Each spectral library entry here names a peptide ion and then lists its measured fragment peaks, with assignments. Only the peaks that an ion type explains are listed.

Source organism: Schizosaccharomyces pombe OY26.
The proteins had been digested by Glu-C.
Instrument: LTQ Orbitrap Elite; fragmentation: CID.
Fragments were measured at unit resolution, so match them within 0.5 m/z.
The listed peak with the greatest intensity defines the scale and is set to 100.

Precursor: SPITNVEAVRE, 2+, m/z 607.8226
185.15, 4 b2;
280.21, 8 b3-H2O;
287.08, 7 y2-NH3;
298.09, 13 b3;
304.09, 29 y2;
381.15, 12 b4-H2O;
399.18, 14 b4;
400.19, 3 b4 13C;
403.19, 14 y3;
456.24, 13 y4-H2O;
474.26, 60 y4;
475.24, 16 y4 13C;
495.23, 13 b5-H2O;
496.23, 14 b5-NH3;
497.24, 4 b5-NH3 13C;
513.24, 9 b5;
514.16, 3 b5 13C;
534.43, 31 b10++;
564.43, 33 y10++;
585.27, 6 y5-H2O;
702.33, 54 y6;
703.37, 18 y6 13C;
724.31, 8 b7-NH3;
741.36, 6 b7;
812.40, 5 b8;
816.41, 66 y7;
817.35, 21 y7 13C;
894.38, 5 b9-NH3;
911.44, 8 b9;
917.46, 100 y8;
918.42, 37 y8 13C;
1030.54, 20 y9;
1031.48, 9 y9 13C
Chance of being right: 0.99